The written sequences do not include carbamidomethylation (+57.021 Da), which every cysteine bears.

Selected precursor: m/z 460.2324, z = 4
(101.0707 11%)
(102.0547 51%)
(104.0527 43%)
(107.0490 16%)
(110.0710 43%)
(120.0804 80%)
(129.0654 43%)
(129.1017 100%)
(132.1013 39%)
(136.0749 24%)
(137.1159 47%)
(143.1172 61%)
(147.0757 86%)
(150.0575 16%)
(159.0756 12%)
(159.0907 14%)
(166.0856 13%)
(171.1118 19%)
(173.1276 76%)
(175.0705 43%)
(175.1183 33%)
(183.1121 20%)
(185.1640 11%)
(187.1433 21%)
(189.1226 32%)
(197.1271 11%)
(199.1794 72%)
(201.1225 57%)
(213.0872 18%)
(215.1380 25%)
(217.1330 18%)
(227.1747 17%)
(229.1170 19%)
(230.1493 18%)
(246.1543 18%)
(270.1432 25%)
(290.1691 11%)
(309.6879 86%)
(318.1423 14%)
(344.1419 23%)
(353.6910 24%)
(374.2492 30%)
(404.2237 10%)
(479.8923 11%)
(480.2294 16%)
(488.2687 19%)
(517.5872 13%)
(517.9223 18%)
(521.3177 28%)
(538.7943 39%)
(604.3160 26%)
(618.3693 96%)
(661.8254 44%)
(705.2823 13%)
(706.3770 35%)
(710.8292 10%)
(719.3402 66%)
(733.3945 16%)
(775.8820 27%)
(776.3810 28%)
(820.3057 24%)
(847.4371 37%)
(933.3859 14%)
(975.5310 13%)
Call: SSLLDDMTKNDPFKAR
Assignment confidence: 99%
Next best: nothing close
PTMs: none
Chemical formula: C78H128N22O27S
Calculated monoisotopic mass: 1836.9040 Da
Precursor mass error: -1.9 ppm
Backbone bonds with an ion: 14 of 15
Species: Homo sapiens
Order not fixed by the main ion series: none
Identified fragments: 175.12 (y1) | 246.15 (y2) | 374.25 (y3) | 521.32 (y4) | 618.37 (y5) | 309.69 (y5 2+) | 733.39 (y6) | 847.44 (y7) | 975.53 (y8) | 488.27 (y8 2+) | 538.79 (y9 2+) | 604.32 (y10 2+) | 661.83 (y11 2+) | 719.34 (y12 2+) | 479.89 (y12 3+) | 775.88 (y13 2+) | 517.59 (y13 3+) | 175.07 (b2) | 710.83 (y12-NH3 2+) | 270.14 (b3-H2O) | 147.08 (a2) | 173.13 (int SL-CO) | 183.11 (int SL-H2O) | 199.18 (int LL-CO) | 201.12 (int SL) | 213.09 (int DP) | 227.17 (int LL) | 229.12 (int LD) | 230.15 (int TK) | 344.14 (int LDD) | 104.05 (immonium M) | 120.08 (immonium F) | 480.23 (y12 3+ isotope) | 517.92 (y13 3+ isotope) | 776.38 (y13 2+ isotope)

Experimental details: The material is from Homo sapiens. The experiment used HCD for fragmentation.